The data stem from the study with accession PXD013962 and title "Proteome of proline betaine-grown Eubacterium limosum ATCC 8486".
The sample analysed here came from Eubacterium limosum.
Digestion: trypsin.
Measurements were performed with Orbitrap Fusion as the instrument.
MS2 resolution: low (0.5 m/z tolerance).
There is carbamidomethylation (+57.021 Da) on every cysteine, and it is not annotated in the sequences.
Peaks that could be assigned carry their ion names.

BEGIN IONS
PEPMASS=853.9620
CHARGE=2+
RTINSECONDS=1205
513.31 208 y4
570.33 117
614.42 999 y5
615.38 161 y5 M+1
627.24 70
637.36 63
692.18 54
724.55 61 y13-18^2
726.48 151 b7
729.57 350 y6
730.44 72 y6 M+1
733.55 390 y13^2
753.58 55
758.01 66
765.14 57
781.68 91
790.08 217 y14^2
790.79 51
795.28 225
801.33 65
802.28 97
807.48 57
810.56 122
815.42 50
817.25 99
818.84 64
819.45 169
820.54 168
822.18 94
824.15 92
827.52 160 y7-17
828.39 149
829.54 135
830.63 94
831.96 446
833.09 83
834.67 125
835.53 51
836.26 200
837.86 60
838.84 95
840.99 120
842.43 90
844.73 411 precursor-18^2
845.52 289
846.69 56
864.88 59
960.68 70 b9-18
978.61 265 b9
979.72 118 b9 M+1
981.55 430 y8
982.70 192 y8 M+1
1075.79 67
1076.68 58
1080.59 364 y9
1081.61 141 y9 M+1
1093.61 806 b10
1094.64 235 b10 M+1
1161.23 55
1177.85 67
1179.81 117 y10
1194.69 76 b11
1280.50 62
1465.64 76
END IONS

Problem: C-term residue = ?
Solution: R, arginine.

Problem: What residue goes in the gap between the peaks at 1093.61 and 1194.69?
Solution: Peak-to-peak difference 101.08; matches threonine (T), residue mass 101.05.

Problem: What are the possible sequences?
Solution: KIGQTVVHDDTPQIR
Estimated confidence: 0.99

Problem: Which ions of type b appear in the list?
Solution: b7, b9, b10 and b11.

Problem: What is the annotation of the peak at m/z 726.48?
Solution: m/z 726.48: b7, the first 7 residues (KIGQTVV), charge 1+.